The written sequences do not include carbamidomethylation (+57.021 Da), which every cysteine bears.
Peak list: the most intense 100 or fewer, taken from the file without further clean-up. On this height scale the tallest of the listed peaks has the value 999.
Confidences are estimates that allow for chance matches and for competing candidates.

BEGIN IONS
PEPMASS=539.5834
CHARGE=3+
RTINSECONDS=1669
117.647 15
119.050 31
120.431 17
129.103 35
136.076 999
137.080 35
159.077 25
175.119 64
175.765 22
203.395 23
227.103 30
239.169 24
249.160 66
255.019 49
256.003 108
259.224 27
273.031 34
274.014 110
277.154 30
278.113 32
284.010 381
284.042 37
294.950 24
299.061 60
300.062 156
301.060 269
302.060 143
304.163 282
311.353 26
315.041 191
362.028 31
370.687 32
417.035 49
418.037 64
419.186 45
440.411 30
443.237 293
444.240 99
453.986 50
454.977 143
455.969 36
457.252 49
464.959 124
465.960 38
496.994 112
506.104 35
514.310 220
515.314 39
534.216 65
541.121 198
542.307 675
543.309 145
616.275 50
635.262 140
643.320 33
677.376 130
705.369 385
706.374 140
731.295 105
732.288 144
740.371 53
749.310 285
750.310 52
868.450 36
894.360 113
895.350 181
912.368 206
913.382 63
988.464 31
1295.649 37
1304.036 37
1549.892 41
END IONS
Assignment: RTGQVYYNTDDER, almost certain
Molecular formula: C67H101N21O26 | Theoretical neutral mass: 1615.7227 Da | Mass error: +3.5 ppm | Share of listed intensity explained: 60% | Protein: Grainyhead-like protein 2 homolog (GRHL2, Q6ISB3) | Position in protein: 492-504 | Species: Homo sapiens | Precursor neutral mass: 1615.728 Da | Order not fixed by the main ion series: R1-Q4
Annotated peaks: imm(Y) (136.08); imm(Y) M+1 (137.08); internal-TG (159.08); y(1) (175.12); internal-YN (278.11); y(2) (304.16); y(3) (419.19); b(4) (443.24); b(4) M+1 (444.24); a(5) (514.31); a(5) M+1 (515.31); y(4) (534.22); b(5) (542.31); b(5) M+1 (543.31); y(5) (635.26); a(6) (677.38); b(6) (705.37); b(6) M+1 (706.37); y(6)-H2O (731.30); y(6)-NH3 (732.29); y(6) (749.31); y(6) M+1 (750.31); y(7)-H2O (894.36); y(7)-NH3 (895.35); y(7) (912.37)

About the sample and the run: The sample analysed here came from Homo sapiens. The peptide ions were fragmented by HCD.